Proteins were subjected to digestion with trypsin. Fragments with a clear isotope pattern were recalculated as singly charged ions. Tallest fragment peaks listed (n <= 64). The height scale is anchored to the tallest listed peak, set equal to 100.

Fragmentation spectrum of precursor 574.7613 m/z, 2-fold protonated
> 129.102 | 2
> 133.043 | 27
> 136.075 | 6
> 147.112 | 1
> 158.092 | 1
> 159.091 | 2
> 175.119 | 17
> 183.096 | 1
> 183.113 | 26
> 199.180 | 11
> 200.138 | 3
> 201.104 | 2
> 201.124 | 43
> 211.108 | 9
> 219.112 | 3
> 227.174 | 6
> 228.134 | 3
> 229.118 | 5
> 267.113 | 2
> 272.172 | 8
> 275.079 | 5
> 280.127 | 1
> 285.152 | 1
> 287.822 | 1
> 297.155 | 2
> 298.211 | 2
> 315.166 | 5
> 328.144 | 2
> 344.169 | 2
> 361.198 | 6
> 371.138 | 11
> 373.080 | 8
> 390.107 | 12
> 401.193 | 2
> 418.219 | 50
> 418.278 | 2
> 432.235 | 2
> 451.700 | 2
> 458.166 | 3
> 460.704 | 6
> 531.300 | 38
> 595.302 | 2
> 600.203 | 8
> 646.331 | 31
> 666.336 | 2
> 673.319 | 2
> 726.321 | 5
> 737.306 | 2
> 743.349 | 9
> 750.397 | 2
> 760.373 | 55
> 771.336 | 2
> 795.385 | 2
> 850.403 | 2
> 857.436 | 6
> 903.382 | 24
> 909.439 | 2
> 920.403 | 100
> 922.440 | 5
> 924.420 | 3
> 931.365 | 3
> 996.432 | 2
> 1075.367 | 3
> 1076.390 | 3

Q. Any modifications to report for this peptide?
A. Yes. On the peptide: carbamidomethylation on C3.

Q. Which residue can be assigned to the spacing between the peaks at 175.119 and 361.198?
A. A difference of 186.079 is observed; it matches tryptophan (W), residue mass 186.079.

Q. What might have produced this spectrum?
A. {"EVC(cam)NDLGWR": "99%"}

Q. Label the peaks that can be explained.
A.
imm C(cam): 133.043
y1-NH3: 158.092
imm W: 159.091
y1: 175.119
a2: 201.124
b2-H2O: 211.108
b2: 229.118
internal-C(cam)N: 275.079
y2-NH3: 344.169
y2: 361.198
b3-H2O: 371.138
internal-C(cam)ND: 390.107
y3-NH3: 401.193
y3: 418.219
y7-H2O++: 451.700
y7++: 460.704
y4: 531.300
b5-H2O: 600.203
y5: 646.331
y6-NH3: 743.349
y6: 760.373
y7-NH3: 903.382
y7: 920.403

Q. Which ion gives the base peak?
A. Peak at m/z 920.403, assigned y7: the last 7 residues (CNDLGWR), charge 1+.

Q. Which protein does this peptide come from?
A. 26S proteasome non-ATPase regulatory subunit 6 (LOC113493521, A0A7E5VGH0, Trichoplusia ni), residues 52 to 60.